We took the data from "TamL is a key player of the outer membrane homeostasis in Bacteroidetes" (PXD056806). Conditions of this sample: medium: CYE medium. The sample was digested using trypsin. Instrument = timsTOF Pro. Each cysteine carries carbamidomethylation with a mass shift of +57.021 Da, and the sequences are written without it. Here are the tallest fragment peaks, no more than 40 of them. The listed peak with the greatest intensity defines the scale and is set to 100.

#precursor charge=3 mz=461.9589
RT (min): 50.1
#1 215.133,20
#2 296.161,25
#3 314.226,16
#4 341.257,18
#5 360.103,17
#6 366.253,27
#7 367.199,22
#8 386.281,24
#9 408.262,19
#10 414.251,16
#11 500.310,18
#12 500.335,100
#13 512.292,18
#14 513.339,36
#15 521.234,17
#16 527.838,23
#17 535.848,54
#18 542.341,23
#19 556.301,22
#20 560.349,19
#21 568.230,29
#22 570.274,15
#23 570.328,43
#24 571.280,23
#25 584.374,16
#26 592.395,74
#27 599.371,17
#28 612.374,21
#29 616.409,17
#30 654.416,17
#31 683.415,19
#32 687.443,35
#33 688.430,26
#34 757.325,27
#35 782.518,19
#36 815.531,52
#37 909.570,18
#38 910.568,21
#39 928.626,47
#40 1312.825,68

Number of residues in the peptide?
Residue count: 13.

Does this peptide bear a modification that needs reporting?
No reportable modification.

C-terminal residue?
K, lysine.

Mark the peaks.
{"616.409": "y5", "687.443": "y6 +A", "815.531": "y7 +K", "928.626": "y8 +L", "500.335": "y9^2 +A", "535.848": "y10^2 +A", "592.395": "y11^2 +I", "1312.825": "y12 +E", "599.371": "y5-NH3", "296.161": "b3-H2O", "367.199": "b4-H2O"}

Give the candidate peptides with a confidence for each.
{"AEIAALKADILKK": "high"}

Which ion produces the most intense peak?
Assignment for m/z 500.335: y9^2, i.e. the last 9 residues (ALKADILKK), charge 2+.

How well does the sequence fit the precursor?
Expected m/z 461.9572; deviation +3.7 ppm.